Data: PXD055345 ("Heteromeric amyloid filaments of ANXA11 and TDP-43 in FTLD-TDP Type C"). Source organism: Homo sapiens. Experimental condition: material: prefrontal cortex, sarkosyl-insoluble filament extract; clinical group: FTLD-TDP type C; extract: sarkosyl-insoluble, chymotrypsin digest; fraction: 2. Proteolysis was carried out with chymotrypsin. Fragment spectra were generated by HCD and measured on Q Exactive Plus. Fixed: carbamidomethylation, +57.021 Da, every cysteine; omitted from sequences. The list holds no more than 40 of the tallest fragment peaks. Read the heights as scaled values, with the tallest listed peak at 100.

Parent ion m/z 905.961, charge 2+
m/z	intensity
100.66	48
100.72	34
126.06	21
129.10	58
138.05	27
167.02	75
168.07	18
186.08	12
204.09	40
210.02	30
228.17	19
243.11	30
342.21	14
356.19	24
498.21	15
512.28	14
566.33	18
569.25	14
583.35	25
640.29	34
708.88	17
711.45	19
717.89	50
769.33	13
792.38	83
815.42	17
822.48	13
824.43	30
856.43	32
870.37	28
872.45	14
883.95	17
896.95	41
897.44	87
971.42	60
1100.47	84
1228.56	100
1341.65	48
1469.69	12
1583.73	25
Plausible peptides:
* VKNQLKETTEAACRY	0.99
Theoretical neutral mass: 1809.9043 Da
Share of listed intensity explained: 63%
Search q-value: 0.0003
Organism: Homo sapiens
Termini: one end was not made by the enzyme
Peaks accounted for: 228.17 b2, 243.11 internal NQ, 342.21 b3, 356.19 internal NQL, 498.21 y3, 566.33 b5-NH3, 569.25 y4, 583.35 b5, 640.29 y5, 711.45 b6, 769.33 y6, 792.38 y13 2+, 815.42 b14 2+, 822.48 b7-H2O, 856.43 y14 2+, 870.37 y7, 896.95 prec-H2O 2+, 897.44 prec-NH3 2+, 971.42 y8, 1100.47 y9, 1228.56 y10, 1341.65 y11, 1469.69 y12, 1583.73 y13